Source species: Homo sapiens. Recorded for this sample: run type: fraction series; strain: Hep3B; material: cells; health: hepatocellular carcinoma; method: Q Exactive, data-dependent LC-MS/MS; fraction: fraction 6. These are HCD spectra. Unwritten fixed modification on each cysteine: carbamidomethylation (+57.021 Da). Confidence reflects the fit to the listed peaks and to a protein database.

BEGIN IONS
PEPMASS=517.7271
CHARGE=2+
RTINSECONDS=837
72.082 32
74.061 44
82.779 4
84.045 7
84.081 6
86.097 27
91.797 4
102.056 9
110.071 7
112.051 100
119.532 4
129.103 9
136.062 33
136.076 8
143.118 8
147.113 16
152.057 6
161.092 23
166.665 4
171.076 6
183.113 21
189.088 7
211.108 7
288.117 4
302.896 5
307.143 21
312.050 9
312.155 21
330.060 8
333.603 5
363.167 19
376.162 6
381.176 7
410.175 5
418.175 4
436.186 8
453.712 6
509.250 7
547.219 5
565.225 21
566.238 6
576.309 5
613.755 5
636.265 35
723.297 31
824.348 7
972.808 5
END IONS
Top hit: [Gln->pyro-Glu]-QVTSAEECK
Match confidence: very high
Chemical formula: C41H67N11O18S
Precursor mass error: +1.0 ppm
Precursor neutral mass: 1033.440 Da
Order not fixed by the main ion series: Q1-V2
Explained peaks: 147.113 y1; 307.143 y2; 436.186 y3; 565.225 y4; 636.265 y5; 723.297 y6; 824.348 y7; 211.108 b2; 312.155 b3; 129.103 y1-H2O; 418.175 y3-H2O; 547.219 y4-H2O; 381.176 b4-H2O; 84.045 a1; 183.113 a2; 288.117 internal SAE; 72.082 immonium V; 74.061 immonium T; 84.081 immonium K-NH3; 102.056 immonium E